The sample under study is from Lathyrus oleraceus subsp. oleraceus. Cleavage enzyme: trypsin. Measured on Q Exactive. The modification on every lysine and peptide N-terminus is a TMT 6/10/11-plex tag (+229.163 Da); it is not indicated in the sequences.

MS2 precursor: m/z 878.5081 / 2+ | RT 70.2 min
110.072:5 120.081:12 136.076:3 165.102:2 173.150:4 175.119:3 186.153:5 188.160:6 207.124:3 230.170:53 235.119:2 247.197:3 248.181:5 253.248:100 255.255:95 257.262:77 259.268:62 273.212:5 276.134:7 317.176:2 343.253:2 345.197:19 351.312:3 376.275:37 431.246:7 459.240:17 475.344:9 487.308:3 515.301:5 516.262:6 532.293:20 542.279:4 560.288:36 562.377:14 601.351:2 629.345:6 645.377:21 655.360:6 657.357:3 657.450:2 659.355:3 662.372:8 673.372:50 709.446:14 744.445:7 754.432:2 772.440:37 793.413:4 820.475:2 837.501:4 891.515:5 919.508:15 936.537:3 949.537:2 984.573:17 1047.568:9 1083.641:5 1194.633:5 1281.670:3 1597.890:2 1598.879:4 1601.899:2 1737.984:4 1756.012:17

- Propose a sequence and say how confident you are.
  1. DNTLVFQFSVK 99%

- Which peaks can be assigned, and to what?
  - 376.275: y1
- 475.344: y2
- 562.377: y3
- 709.446: y4
- 837.501: y5
- 984.573: y6
- 1083.641: y7
- 345.197: b1
- 459.240: b2
- 560.288: b3
- 673.372: b4
- 772.440: b5
- 919.508: b6
- 1047.568: b7
- 1194.633: b8
- 1281.670: b9
- 820.475: y5-NH3
- 542.279: b3-H2O
- 655.360: b4-H2O
- 754.432: b5-H2O
- 431.246: a2
- 532.293: a3
- 645.377: a4
- 744.445: a5
- 891.515: a6
- 1756.012: p
- 120.081: imm F
- 230.170: cleaved tag

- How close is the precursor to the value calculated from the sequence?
  Expected m/z 878.5059; deviation +2.5 ppm.

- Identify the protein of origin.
  Calreticulin (KIW84_064128, A0A9D4WAS3, Pisum sativum), residues 93 to 103.

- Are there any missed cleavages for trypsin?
  Zero missed sites.

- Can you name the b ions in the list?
  b1, b2, b3, b4, b5, b6, b7, b8 and b9.